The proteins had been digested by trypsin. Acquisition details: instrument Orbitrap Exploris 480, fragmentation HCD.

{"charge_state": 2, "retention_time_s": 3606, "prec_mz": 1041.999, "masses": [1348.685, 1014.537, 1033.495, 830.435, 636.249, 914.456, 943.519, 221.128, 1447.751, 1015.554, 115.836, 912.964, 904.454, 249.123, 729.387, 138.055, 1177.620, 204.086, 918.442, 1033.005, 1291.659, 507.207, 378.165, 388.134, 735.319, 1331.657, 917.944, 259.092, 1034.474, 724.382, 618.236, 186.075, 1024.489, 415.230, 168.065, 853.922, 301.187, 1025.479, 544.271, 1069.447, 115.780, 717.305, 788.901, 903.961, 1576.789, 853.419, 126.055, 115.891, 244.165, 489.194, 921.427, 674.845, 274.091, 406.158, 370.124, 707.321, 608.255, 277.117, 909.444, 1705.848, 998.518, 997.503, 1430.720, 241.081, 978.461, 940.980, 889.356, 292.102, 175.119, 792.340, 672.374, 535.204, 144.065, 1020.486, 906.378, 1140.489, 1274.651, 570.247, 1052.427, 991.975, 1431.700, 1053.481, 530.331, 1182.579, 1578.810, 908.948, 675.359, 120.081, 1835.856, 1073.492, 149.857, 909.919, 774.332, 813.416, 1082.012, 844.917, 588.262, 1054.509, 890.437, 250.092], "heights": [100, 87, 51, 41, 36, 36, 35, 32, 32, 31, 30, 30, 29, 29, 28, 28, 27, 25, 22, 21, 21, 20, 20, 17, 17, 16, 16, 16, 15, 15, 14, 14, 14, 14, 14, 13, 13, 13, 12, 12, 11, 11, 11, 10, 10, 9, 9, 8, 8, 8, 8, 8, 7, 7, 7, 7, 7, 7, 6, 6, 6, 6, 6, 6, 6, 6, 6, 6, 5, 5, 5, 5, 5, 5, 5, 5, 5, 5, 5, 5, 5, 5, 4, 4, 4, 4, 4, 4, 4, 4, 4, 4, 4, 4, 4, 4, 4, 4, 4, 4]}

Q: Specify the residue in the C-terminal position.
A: K (lysine).

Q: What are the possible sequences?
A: {"TFEEEVGNYALTGKENGPK": "confident, 99%"}

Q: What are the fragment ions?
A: y2 244.165 | y3 301.187 | y4 415.230 | y5 544.271 | y7 729.387 | y8 830.435 | y9 943.519 | y11 1177.620 | y12 1291.659 | y13 1348.685 | y13++ 674.845 | y14 1447.751 | y14++ 724.382 | y15 1576.789 | y15++ 788.901 | y16 1705.848 | y16++ 853.419 | y17++ 917.944 | b2 249.123 | b3 378.165 | b4 507.207 | b5 636.249 | b6 735.319 | b7 792.340 | b8 906.378 | b9 1069.447 | b10 1140.489 | y8-NH3 813.416 | y13-NH3 1331.657 | y14-NH3 1430.720 | b4-H2O 489.194 | b5-H2O 618.236 | b6-H2O 717.305 | b7-H2O 774.332 | b8-NH3 889.356 | b9-NH3 1052.427 | a2 221.128 | a5 608.255 | a6 707.321 | precursor-H2O++ 1033.005 | precursor-NH3++ 1033.495 | int(EE-H2O) 241.081 | int(EE) 259.092 | int(FE) 277.117 | int(EEE-H2O) 370.124 | int(EEE) 388.134 | int(FEE) 406.158 | int(FEEE) 535.204 | imm F 120.081 | y16++ isotope 853.922 | y17++ isotope 918.442